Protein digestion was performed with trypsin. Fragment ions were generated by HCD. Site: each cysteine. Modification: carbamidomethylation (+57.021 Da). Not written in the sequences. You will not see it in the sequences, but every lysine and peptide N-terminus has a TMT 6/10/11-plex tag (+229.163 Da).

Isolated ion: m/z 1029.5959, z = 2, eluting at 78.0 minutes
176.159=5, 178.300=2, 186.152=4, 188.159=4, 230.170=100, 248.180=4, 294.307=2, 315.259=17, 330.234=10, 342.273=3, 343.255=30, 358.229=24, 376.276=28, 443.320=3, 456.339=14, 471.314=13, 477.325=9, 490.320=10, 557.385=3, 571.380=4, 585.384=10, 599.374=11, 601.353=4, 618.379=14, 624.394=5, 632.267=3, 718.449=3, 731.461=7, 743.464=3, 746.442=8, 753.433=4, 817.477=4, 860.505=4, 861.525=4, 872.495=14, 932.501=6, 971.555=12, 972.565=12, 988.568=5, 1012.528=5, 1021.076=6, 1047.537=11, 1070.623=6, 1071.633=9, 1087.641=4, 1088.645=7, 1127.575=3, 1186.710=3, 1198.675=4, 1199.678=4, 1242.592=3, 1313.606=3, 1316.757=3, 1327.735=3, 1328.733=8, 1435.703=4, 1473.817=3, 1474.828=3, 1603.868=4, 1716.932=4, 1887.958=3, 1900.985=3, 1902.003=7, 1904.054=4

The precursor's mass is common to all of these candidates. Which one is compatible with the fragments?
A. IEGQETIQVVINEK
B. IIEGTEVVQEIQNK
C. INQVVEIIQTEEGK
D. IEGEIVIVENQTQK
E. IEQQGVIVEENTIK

B - IIEGTEVVQEIQNK. The matched b and y ions number 2 for A, 18 for B, 3 for C, 2 for D and 2 for E.

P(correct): 0.99
Peaks accounted for:
tag ion	230.170
a1	315.259
b1	343.255
y1	376.276
b2	456.339
y2	490.320
a3	557.385
b3	585.384
y3-NH3	601.353
y3	618.379
b4-H2O	624.394
y4	731.461
b5	743.464
y5	860.505
b6	872.495
b7	971.555
b7 13C	972.565
y6	988.568
parent-NH3++	1021.076
b8	1070.623
y7	1087.641
y8	1186.710
b9	1198.675
b9 13C	1199.678
b10	1327.735
y11	1473.817
y11 13C	1474.828